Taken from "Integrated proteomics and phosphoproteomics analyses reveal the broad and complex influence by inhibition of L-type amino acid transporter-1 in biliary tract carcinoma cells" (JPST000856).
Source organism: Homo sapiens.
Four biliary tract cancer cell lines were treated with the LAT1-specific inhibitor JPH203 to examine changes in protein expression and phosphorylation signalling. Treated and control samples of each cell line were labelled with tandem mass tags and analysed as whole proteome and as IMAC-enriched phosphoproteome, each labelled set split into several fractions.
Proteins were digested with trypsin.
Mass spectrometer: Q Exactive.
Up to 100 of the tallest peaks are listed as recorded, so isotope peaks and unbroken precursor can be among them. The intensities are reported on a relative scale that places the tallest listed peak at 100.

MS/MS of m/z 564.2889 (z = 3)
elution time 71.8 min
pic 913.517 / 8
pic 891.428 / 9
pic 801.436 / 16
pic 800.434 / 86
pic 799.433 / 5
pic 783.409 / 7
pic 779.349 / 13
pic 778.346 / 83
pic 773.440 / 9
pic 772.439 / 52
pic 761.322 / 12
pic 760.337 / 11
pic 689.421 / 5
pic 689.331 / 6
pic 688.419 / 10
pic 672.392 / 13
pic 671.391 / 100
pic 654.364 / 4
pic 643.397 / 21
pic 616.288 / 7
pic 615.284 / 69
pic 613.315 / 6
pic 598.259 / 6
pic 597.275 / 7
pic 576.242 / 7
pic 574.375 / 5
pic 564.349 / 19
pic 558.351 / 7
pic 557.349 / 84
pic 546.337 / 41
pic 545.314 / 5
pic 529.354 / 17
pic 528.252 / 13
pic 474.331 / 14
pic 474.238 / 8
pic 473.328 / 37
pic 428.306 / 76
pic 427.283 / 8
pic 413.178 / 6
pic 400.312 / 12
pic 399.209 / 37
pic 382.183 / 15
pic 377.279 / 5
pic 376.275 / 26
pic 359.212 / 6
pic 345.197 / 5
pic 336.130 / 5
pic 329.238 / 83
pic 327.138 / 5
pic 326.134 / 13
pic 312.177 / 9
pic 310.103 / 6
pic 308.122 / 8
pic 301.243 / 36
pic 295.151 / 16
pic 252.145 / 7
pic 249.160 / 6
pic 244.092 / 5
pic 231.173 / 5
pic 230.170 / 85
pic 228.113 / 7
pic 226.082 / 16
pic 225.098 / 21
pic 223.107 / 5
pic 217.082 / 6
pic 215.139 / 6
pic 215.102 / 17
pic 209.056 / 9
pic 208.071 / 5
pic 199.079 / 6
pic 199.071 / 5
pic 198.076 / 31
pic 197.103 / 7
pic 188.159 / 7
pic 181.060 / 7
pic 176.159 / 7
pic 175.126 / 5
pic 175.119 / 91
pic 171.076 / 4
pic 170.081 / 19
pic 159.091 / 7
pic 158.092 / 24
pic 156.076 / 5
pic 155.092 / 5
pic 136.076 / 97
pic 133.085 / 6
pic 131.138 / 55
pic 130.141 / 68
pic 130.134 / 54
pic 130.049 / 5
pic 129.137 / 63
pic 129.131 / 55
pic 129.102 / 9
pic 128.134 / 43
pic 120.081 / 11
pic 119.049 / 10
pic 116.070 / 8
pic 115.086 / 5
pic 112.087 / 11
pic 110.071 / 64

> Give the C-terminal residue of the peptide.
Residue: arginine (R).

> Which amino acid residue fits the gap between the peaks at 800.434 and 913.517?
Taking the difference yields 113.083, in agreement with leucine or isoleucine (L/I), residue mass 113.084.

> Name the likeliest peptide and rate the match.
(+229.16)-VVENEIYSESHR (99%)

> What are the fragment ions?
[(175.119, "y1 +R"), (312.177, "y2 +H"), (399.209, "y3 +S"), (528.252, "y4 +E"), (615.284, "y5 +S"), (778.346, "y6 +Y"), (891.428, "y7 +I"), (329.238, "b1 +(+229.16)-V"), (428.306, "b2 +V"), (557.349, "b3 +E"), (671.391, "b4 +N"), (800.434, "b5 +E"), (913.517, "b6 +I"), (158.092, "y1-NH3"), (295.151, "y2-NH3"), (382.183, "y3-NH3"), (597.275, "y5-H2O"), (598.259, "y5-NH3"), (760.337, "y6-H2O"), (761.322, "y6-NH3"), (654.364, "b4-NH3"), (783.409, "b5-NH3"), (301.243, "a1"), (400.312, "a2"), (529.354, "a3"), (643.397, "a4"), (772.439, "a5"), (197.103, "int(SH-CO)"), (199.071, "int(SE-H2O)"), (217.082, "int(SE)"), (225.098, "int(SH)"), (226.082, "int(EN-H2O)"), (244.092, "int(EN)"), (110.071, "imm. H"), (112.087, "imm. R-NH3"), (136.076, "imm. Y"), (230.170, "cleaved tag"), (128.134, "reporter"), (129.131, "reporter"), (129.137, "reporter"), (130.134, "reporter"), (130.141, "reporter"), (131.138, "reporter"), (231.173, "cleaved tag isotope"), (558.351, "b3 isotope"), (616.288, "y5 isotope"), (672.392, "b4 isotope"), (773.440, "a5 isotope"), (779.349, "y6 isotope"), (801.436, "b5 isotope")]